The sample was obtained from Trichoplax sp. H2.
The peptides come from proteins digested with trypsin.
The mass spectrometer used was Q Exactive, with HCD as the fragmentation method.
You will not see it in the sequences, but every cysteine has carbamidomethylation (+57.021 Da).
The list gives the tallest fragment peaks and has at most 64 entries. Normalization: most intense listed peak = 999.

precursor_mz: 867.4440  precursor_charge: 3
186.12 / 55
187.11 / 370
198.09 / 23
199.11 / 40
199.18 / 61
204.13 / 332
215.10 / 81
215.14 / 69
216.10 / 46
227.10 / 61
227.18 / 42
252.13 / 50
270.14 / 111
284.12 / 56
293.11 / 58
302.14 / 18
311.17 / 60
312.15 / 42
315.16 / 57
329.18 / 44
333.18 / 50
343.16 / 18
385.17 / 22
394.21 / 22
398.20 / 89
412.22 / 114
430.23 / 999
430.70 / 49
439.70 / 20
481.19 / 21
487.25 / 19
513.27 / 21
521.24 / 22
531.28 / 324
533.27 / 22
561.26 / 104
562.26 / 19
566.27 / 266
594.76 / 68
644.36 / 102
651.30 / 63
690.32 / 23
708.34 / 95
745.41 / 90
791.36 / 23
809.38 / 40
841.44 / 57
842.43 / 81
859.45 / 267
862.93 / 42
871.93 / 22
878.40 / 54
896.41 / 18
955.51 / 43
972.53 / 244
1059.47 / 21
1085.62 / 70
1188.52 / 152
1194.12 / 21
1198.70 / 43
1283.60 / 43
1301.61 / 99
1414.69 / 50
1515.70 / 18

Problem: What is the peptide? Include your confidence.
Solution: {"DVPATGAYFTSYELLLNTLTPEGK": "very strong"}

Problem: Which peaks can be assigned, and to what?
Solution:
186.12  y2-H2O
187.11  a2
198.09  internal-NT-H2O
199.11  internal-TP
199.18  internal-LL-CO
204.13  y2
215.10  b2
215.14  internal-TL
216.10  internal-NT
227.10  internal-PE
227.18  internal-LL
252.13  internal-PAT-H2O
270.14  internal-PAT
284.12  internal-PEG
293.11  internal-YE
311.17  internal-LNT-H2O
312.15  b3
315.16  y3-H2O
329.18  internal-LNT
333.18  y3
385.17  internal-TPEG
398.20  internal-PATGA
412.22  y4-H2O
430.23  y4
481.19  internal-TSYE
513.27  y5-H2O
531.28  y5
561.26  internal-PATGAY
644.36  y6
745.41  y7
841.44  y8-H2O
842.43  y8-NH3
859.45  y8
955.51  y9-NH3
972.53  y9
1085.62  y10
1198.70  y11
1515.70  b14

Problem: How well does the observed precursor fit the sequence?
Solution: m/z (calc) = 867.4425; error = +1.7 ppm.

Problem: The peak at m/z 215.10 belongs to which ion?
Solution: The annotation at m/z 215.10 is b2, which stands for the first 2 residues (DV), charge 1+.

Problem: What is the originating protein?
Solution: Mitochondrial carnitine/acylcarnitine carrier protein (TRIADDRAFT_25969, B3RXX6, Trichoplax adhaerens), residues 175 to 198.